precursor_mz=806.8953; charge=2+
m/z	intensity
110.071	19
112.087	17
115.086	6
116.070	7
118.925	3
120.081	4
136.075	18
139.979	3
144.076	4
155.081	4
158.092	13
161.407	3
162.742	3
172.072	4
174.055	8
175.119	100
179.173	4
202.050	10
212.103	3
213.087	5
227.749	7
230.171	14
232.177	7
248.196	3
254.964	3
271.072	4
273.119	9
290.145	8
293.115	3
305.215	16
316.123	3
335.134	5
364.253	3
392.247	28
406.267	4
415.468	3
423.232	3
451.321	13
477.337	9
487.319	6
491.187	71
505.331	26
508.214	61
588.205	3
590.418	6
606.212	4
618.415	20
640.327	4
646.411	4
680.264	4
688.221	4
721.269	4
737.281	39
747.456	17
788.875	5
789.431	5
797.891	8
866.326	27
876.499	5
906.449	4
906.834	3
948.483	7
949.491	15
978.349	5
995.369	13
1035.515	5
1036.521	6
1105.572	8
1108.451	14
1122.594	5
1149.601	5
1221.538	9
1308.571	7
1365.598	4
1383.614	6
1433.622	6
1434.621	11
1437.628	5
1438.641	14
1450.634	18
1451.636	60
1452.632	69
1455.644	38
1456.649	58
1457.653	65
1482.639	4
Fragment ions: 175.119 [y1]; 290.145 [y2]; 508.214 [y3]; 680.264 [y5]; 737.281 [y6]; 866.326 [y7]; 995.369 [y8]; 1108.451 [y9]; 1221.538 [y10]; 392.247 [b1]; 505.331 [b2]; 618.415 [b3]; 747.456 [b4]; 876.499 [b5]; 1105.572 [b8]; 158.092 [y1-NH3]; 273.119 [y2-NH3]; 491.187 [y3-NH3]; 606.212 [y4-NH3]; 978.349 [y8-NH3]; 487.319 [b2-H2O]; 364.253 [a1]; 477.337 [a2]; 590.418 [a3]; 797.891 [precursor-H2O++]; 112.087 [R-NH3 immonium]; 305.215 [tag ion]
Top hit: [TMTpro]-SLIEEGGDW[Dioxidation]DR - 90%
Modifications: a TMTpro tag on the N-terminus and dioxidation on W9
Chemical formula: C62[13C]7H106N16[15N]2O26
Monoisotopic mass: 1611.7701 Da
Precursor mass error: +3.7 ppm
Share of listed intensity explained: 47%
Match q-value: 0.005
From protein: 26S proteasome non-ATPase regulatory subunit 6 (PSMD6, Q15008)
Precursor neutral mass: 1611.776 Da

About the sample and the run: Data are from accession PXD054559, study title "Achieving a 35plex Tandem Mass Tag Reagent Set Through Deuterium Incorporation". Species sampled: Homo sapiens. Sample conditions: material: cells. The protease used was trypsin. The technique used to fragment the peptides was HCD.